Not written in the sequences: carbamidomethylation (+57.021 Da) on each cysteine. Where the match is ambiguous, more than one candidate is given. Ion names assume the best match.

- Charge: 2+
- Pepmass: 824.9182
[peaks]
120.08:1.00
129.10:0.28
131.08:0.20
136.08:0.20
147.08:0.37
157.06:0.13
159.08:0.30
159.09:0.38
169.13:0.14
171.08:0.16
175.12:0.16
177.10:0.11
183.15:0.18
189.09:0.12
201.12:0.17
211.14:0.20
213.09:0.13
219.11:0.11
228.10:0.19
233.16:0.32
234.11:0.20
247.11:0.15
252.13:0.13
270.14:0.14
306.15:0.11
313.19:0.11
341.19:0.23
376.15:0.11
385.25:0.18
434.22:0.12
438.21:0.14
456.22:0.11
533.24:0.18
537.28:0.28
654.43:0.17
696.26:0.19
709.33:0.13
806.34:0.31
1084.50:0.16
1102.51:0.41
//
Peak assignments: y2 147.08 | y3 234.11 | y5 434.22 | b2 189.09 | b10 1102.51 | b2-H2O 171.08 | b10-H2O 1084.50 | internal LQA 313.19 | Imm-W 159.09
Call: STEGWQTLQAILSSAG (moderate)
Observed mass: 1647.822 Da

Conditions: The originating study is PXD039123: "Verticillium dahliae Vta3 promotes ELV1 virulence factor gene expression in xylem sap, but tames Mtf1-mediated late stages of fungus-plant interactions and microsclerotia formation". Material from Verticillium dahliae JR2 was analysed. Sample conditions: strain: JR2; material: mycelium; medium: potato dextrose medium; time: 5 days growth; extract: GFP-Trap pull-down eluate. The peptides come from proteins digested with trypsin. Analysis was carried out on Q Exactive HF. Processing: isotope clusters collapsed and converted to charge 1; other peaks left as measured.